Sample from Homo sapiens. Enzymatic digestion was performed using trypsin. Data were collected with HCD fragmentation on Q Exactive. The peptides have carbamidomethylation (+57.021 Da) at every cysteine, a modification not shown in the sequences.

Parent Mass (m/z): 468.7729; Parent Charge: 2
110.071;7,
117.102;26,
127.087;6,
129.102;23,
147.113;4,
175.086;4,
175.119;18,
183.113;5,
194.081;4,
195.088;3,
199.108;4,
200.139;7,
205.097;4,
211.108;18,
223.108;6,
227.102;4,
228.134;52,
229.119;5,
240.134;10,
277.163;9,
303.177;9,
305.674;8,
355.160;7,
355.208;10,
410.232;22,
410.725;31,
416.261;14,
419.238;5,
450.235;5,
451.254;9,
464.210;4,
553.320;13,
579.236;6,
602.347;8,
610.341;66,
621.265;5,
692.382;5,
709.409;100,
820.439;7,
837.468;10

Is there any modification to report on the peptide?
No modifications to list.

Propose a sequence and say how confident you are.
VQVGHLQR
Reliability: 99%
Competing matches: none in contention

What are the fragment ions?
- 110.07: imm. H
- 175.12: y1
- 195.09: internal GH
- 200.14: a2
- 211.11: b2-NH3
- 228.13: b2
- 277.16: y4²⁺
- 303.18: y2
- 305.67: y5²⁺
- 355.21: y6²⁺
- 410.73: y7-NH3²⁺
- 416.26: y3
- 419.24: y7²⁺
- 553.32: y4
- 610.34: y5
- 692.38: y6-NH3
- 709.41: y6
- 820.44: y7-NH3
- 837.47: y7

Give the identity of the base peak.
m/z 709.409: y6, the last 6 residues (VGHLQR), charge 1+.

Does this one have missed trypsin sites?
Zero missed sites.